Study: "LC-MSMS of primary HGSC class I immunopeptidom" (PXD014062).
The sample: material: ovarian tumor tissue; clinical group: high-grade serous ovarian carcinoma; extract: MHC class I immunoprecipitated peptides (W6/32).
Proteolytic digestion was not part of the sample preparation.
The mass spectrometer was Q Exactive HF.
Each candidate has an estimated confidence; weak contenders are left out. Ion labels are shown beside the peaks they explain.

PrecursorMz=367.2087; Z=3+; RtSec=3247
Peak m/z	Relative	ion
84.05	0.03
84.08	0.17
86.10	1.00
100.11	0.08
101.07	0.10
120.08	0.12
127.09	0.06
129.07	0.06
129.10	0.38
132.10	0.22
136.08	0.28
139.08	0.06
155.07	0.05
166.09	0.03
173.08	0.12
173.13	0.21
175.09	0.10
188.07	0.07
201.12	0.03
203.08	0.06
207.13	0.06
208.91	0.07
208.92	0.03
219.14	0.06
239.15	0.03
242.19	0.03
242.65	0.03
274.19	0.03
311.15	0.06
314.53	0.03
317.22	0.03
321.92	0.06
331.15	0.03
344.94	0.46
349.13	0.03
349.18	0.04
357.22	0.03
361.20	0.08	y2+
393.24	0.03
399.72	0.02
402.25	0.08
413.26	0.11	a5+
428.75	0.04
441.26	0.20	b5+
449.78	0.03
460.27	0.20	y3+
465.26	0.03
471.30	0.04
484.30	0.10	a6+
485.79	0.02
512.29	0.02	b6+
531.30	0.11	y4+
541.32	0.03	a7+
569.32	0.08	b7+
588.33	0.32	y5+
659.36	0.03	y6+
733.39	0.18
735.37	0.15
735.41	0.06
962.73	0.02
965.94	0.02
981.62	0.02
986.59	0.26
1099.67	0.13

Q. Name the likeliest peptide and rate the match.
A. GRVGAAGAVRW
Assignment confidence: confident

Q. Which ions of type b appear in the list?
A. b5, b6 and b7.

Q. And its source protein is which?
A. Obscurin-like protein 1 (OBSL1, O75147), residues 1473 to 1483.

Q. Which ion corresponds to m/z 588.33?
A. The identity of the m/z 588.33 peak is y5+: the last 5 residues (GAVRW), charge 1+.